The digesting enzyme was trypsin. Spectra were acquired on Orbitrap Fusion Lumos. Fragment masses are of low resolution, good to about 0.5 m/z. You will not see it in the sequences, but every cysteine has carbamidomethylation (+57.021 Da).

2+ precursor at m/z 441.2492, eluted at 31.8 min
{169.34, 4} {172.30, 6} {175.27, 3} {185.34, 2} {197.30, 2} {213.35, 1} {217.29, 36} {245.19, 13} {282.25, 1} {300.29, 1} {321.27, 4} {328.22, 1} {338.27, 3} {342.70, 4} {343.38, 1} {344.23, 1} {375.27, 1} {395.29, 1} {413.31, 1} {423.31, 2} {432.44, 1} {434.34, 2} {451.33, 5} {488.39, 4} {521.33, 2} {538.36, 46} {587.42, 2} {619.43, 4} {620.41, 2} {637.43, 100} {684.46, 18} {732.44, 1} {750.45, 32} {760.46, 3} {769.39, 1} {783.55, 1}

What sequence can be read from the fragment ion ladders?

Taking the precursor at m/z 441.2492 with its charge of 2+, we get a neutral mass of 880.484 Da.

Start at 19.018 (water plus a proton) and follow the y series from the C-terminus:
y1 175.27: +156.25 = R
y2 338.27: +163.00 = Y
y3 451.33: +113.06 = L/I
y4 538.36: +87.03 = S
y5 637.43: +99.07 = V
y6 750.45: +113.02 = L/I
Final y -> MH+: 131.04 = M

It matches MLVSLYR, which is 880.484 Da by calculation. The mass differences alone cannot distinguish L from I.

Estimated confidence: 99%
Marked peaks: 175.27 -> y1; 338.27 -> y2; 451.33 -> y3; 538.36 -> y4; 637.43 -> y5; 750.45 -> y6; 245.19 -> b2; 321.27 -> y2-NH3; 619.43 -> y5-H2O; 217.29 -> a2